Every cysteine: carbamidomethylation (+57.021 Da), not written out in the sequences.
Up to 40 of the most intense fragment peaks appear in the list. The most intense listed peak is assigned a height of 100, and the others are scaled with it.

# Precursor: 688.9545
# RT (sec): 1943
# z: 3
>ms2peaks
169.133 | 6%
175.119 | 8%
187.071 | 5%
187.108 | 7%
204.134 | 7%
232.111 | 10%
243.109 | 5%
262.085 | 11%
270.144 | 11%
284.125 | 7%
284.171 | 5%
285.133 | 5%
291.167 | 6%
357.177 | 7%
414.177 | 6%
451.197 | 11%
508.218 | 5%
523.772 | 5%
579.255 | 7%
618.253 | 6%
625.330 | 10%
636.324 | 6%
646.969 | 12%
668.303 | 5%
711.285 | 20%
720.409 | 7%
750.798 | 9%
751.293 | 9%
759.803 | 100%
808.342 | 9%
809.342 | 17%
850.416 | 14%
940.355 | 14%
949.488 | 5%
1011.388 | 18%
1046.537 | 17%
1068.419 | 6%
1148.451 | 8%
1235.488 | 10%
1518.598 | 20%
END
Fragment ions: 187.071: internal GE | 187.108: b2 | 204.134: y2 | 262.085: internal TC | 270.144: b3-H2O | 284.125: internal PGE | 291.167: y3 | 451.197: y4 | 508.218: internal PGESH | 579.255: internal PGESHA | 618.253: y11(2+) | 711.285: y6 | 750.798: y14-H2O(2+) | 751.293: y14-NH3(2+) | 759.803: y14(2+) | 809.342: y15(2+) | 940.355: y8 | 1011.388: y9 | 1148.451: y10 | 1235.488: y11 | 1518.598: y14
Suggested sequence: VSTCVPGESHANDMECSGK
P(correct): 0.99
Also possible: none found
Molecular formula: C80H129N25O33S3
Precursor mass error: +3.4 ppm
Explained intensity: 68%
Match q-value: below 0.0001
Protein match: Delta and Notch-like epidermal growth factor-related receptor (DNER, A0A6J2CYR5)
Observed mass: 2063.842 Da
Order not shown by the fragments: V1-S2, T3-C4, P6-E8, N12-D13, M14-E15, G18-K19

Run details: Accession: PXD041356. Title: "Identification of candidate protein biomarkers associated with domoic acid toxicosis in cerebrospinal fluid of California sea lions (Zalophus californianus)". In terms of species, the sample is from Zalophus californianus. The sample: material: cerebrospinal fluid; setting: stranded animals in rehabilitation, collected post-mortem. Protein digestion was performed with trypsin. Data were collected on Orbitrap Fusion Lumos.